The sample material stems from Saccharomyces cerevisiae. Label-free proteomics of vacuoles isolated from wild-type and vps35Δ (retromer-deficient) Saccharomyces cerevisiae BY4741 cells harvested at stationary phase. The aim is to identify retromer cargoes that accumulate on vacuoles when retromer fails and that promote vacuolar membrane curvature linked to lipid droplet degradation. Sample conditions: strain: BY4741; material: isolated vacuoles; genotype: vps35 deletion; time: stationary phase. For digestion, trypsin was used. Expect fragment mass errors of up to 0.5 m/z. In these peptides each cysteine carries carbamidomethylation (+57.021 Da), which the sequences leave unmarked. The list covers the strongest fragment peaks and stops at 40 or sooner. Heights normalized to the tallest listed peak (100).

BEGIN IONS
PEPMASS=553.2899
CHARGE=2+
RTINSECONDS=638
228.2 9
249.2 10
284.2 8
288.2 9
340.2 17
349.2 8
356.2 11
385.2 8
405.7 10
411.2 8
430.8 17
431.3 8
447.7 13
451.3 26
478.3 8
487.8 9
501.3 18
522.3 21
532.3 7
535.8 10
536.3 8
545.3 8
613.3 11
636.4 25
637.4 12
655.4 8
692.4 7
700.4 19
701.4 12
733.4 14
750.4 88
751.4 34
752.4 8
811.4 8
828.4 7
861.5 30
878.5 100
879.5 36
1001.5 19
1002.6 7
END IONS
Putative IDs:
#1 NLQNNAYIR (99%)
Modified residues: none; Molecular formula: C47H76N16O15; Explained intensity: 59%; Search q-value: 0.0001; Taxon: Saccharomyces cerevisiae; Precursor neutral mass: 1104.565 Da; Stretches of unproven order: N1-L2, I8-R9
Identified fragments: 228.2: b2, 288.2: y2, 356.2: b3, 451.3: y3, 522.3: y4, 636.4: y5, 655.4: b6, 733.4: y6-17, 750.4: y6, 751.4: y6 iso1, 861.5: y7-17, 878.5: y7, 879.5: y7 iso1